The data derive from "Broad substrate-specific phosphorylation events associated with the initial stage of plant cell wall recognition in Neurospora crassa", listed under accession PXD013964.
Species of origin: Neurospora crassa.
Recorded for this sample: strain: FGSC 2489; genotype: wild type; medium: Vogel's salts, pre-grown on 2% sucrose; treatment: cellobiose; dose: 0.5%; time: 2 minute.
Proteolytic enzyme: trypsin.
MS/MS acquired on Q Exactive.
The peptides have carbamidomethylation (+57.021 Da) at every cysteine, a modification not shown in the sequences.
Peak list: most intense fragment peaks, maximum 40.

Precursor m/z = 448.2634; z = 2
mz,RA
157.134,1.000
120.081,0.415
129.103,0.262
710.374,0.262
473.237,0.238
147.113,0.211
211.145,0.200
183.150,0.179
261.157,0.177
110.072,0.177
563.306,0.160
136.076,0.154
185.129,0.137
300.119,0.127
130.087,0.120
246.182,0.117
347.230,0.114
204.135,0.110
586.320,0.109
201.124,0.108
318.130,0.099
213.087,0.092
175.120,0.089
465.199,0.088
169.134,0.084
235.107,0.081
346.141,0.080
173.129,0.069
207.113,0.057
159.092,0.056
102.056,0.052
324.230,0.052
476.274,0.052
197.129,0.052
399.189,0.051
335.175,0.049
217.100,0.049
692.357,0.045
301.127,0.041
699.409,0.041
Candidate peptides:
- VPLLPDNK [confident, 99%]
PTMs: none
Elemental formula: C41H70N10O12
Monoisotopic mass: 894.5175 Da
Intensity explained: 23%
Source protein: Uncharacterized protein (NCU04287, F5HGN4)
Protein positions: 102-109
Taxon: Neurospora crassa
Observed mass: 894.512 Da
Explained peaks: 129.103 (y1-H2O) | 473.237 (y4) | 147.113 (y1) | 261.157 (y2) | 130.087 (y1-NH3) | 586.320 (y5) | 169.134 (a2) | 197.129 (b2) | 699.409 (y6)